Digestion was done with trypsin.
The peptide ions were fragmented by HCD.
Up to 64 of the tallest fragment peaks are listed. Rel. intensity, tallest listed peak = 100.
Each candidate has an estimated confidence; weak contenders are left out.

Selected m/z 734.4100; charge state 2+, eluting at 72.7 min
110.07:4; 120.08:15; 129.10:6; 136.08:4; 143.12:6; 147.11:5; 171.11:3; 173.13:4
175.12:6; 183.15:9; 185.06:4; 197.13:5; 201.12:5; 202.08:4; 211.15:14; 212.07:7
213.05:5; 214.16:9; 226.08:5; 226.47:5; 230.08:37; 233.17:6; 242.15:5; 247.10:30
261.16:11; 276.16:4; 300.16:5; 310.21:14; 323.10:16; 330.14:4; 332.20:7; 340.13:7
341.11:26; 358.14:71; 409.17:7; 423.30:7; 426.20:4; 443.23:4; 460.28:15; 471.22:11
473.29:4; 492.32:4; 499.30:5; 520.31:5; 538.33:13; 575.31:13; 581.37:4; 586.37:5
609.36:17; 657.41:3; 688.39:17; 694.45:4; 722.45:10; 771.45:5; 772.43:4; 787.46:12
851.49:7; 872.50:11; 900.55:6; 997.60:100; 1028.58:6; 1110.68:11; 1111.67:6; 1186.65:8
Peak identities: 147.11 is y1+ +K; 276.16 is y2+ +E; 460.28 is y4+ +AL; 575.31 is y5+ +D; 688.39 is y6+ +L; 787.46 is y7+ +V; 900.55 is y8+ +L; 997.60 is y9+ +P; 499.30 is y9++; 1110.68 is y10+ +L; 230.08 is b2+ +DN; 358.14 is b3+ +Q; 471.22 is b4+ +L; 129.10 is y1-H2O+; 212.07 is b2-H2O+; 213.05 is b2-NH3+; 340.13 is b3-H2O+; 341.11 is b3-NH3+; 202.08 is a2+; 330.14 is a3+; 443.23 is a4+; 183.15 is LP-CO internal; 211.15 is LP internal; 214.16 is QL-CO internal; 242.15 is QL internal; 300.16 is LDA internal; 310.21 is PLV internal; 423.30 is LPLV internal; 538.33 is PLVLD internal; 609.36 is PLVLDA internal
Suggested sequence: DNQLPLVLDALEK
Match confidence: very strong, 99%
Modifications: none
Chemical formula: C65H110N16O22
Intensity explained: 67%
Cleavages seen: 10 of 12
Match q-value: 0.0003
Order not fixed by the main ion series: D1-N2, A10-L11